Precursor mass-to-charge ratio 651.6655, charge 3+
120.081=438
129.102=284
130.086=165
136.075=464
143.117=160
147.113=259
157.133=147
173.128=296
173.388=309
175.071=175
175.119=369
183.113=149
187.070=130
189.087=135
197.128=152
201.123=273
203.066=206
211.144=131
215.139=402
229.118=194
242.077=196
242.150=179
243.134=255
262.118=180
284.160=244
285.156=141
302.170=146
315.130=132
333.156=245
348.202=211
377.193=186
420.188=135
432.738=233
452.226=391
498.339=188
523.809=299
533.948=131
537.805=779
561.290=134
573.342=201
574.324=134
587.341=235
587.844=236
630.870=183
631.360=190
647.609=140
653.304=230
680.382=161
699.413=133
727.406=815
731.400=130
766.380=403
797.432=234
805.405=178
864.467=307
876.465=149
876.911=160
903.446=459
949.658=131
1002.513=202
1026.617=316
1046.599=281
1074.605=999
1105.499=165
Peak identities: y1 = 175.119 | y6 = 727.406 | y7 = 864.467 | y7^2 = 432.738 | y9 = 1074.605 | y9^2 = 537.805 | y10^2 = 587.341 | b2 = 203.066 | b3-H2O = 242.077 | a2 = 175.071 | int(NAV) = 285.156 | int(FNA) = 333.156 | int(PLH) = 348.202 | int(SFNA) = 420.188 | F immonium = 120.081 | y10^2 iso1 = 587.844
Shortlist:
#1 DSGTSFNAVPLHPNT(fo)VLR	0.35

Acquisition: The sample: organism: human gut microbiota; material: fecal microbes (stool). Protease used: trypsin. MS/MS on Orbitrap Fusion, fragmentation by HCD.